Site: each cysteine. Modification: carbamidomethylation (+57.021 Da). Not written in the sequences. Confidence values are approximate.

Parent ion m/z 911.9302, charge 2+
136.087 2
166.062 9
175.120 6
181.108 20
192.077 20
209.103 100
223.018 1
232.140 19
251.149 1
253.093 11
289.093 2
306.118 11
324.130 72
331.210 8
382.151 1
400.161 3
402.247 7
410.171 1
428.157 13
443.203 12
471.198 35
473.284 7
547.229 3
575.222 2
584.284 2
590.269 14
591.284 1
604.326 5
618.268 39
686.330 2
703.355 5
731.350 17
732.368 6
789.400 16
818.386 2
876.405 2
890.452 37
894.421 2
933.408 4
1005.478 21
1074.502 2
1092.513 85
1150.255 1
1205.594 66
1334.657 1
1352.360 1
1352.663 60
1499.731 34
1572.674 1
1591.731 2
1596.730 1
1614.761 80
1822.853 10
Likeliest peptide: AHDFFLSDTGQMAAVGR
Certainty: high
PTMs: none; Chemical formula: C79H119N23O25S; Monoisotopic mass: 1821.8468 Da; Precursor error: -0.5 ppm; Share of listed intensity explained: 92%; Backbone bonds with an ion: 15 of 16; Taxon: Nitrososphaera viennensis; Neutral mass: 1821.846 Da; Order taken from the database: G10-Q11
Assignments:
136.087 2 unknown
166.062 9 unknown
175.120 6 y1
181.108 20 a2
192.077 20 unknown
209.103 100 b2
223.018 1 unknown
232.140 19 y2
251.149 1 unknown
253.093 11 internal HD
289.093 2 unknown
306.118 11 b3-H2O
324.130 72 b3
331.210 8 y3
382.151 1 unknown
400.161 3 internal HDF
402.247 7 y4
410.171 1 internal DFF
428.157 13 unknown
443.203 12 a4
471.198 35 b4
473.284 7 y5
547.229 3 internal HDFF
575.222 2 unknown
584.284 2 unknown
590.269 14 a5
591.284 1 unknown
604.326 5 y6
618.268 39 b5
686.330 2 unknown
703.355 5 a6
731.350 17 b6
732.368 6 unknown
789.400 16 y8
818.386 2 b7
876.405 2 y16 2+
890.452 37 y9
894.421 2 unknown
933.408 4 b8
1005.478 21 y10
1074.502 2 y11-H2O
1092.513 85 y11
1150.255 1 unknown
1205.594 66 y12
1334.657 1 y13-H2O
1352.360 1 unknown
1352.663 60 y13
1499.731 34 y14
1572.674 1 unknown
1591.731 2 b15
1596.730 1 y15-H2O
1614.761 80 y15
1822.853 10 prec

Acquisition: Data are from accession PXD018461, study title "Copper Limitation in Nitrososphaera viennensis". This one is from Nitrososphaera viennensis EN76. The sample: strain: EN76; material: cells; treatment: copper limitation (TETA chelator); time: 13 days; extract: TRIzol protein extract. Proteolysis: trypsin. Mass spectrometer: Q Exactive Plus. Peaks come from MaxQuant's processed lists, in which most multiply charged fragments are given as 1+.